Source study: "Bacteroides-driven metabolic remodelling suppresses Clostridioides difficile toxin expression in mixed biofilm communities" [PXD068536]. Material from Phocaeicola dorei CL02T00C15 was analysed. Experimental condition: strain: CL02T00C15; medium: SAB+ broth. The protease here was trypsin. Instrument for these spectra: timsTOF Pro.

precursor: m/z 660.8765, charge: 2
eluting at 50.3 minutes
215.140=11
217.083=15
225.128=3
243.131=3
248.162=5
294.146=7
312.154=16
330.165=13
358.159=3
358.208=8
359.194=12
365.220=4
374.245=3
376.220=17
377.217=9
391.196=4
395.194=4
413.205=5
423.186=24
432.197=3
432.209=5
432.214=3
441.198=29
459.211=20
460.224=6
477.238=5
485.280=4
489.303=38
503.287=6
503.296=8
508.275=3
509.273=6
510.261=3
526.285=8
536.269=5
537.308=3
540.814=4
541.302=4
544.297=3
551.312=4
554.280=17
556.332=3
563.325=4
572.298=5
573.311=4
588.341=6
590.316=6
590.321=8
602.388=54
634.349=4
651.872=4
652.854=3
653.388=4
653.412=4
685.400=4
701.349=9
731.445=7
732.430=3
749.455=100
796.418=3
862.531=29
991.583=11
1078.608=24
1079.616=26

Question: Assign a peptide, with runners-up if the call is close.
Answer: ELSEIFLLQTK
Confidence in the match: 99%

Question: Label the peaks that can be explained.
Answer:
  248.162 y2
  376.220 y3
  489.303 y4
  602.388 y5
  749.455 y6
  862.531 y7
  991.583 y8
  1078.608 y9
  243.131 b2
  330.165 b3
  459.211 b4
  572.298 b5
  358.208 y3-H2O
  359.194 y3-NH3
  731.445 y6-H2O
  732.430 y6-NH3
  312.154 b3-H2O
  441.198 b4-H2O
  554.280 b5-H2O
  701.349 b6-H2O
  215.140 a2
  544.297 a5
  651.872 prec-H2O++
  217.083 internal SE
  374.245 internal IFL
  477.238 internal SEIF
  503.287 internal EIFL
  1079.616 y9 isotope

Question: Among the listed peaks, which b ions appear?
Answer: b2, b3, b4 and b5.

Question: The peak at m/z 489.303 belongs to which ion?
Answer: The identity of the m/z 489.303 peak is y4: the last 4 residues (LQTK), charge 1+.

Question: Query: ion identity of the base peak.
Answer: Ion: y6. m/z: 749.455. Corresponds to the last 6 residues (FLLQTK), charge 1+.

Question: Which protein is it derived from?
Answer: Ribosome-binding factor A (rbfA, A0A1Y4PS18), residues 16 to 26.